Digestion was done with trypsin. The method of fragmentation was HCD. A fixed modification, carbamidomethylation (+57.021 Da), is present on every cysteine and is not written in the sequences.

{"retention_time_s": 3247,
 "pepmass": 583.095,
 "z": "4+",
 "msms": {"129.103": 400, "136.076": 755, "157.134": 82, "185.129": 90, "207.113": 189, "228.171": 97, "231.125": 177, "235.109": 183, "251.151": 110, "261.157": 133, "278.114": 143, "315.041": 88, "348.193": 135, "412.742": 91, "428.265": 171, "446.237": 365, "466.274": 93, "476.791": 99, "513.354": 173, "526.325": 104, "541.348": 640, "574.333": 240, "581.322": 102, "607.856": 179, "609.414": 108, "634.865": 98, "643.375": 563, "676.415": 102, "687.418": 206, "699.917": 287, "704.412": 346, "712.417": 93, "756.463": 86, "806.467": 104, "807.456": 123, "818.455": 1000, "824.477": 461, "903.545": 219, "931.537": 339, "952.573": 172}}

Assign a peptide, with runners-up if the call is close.
SRLALYNLLAYVKHLKGQNK
Match confidence: 99%
Other contenders: nothing close

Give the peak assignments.
129.103 y1-H2O, 136.076 imm. Y, 157.134 internal LA-CO, 185.129 internal LA, 207.113 internal AY-CO, 228.171 internal VK, 235.109 internal AY, 251.151 internal HL, 261.157 y2, 278.114 internal YN, 348.193 internal ALY, 412.742 y7++, 428.265 b4, 446.237 y4, 466.274 b8++, 476.791 y8++, 513.354 a5, 526.325 y9++, 541.348 b5, 574.333 y5, 607.856 y10++, 634.865 y11-NH3++, 643.375 y11++, 676.415 a6, 687.418 y6, 699.917 y12++, 704.412 b6, 756.463 y13++, 807.456 y7-NH3, 818.455 b7, 824.477 y7, 903.545 a8, 931.537 b8, 952.573 y8

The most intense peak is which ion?
m/z 818.455 corresponds to b7, i.e. the first 7 residues (SRLALYN), charge 1+.

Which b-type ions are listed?
b4, b5, b6, b7 and b8.

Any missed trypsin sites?
3, on the C-terminal side of R2, K13 and K16.

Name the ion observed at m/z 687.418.
Ion: y6. m/z: 687.418. Corresponds to the last 6 residues (LKGQNK), charge 1+.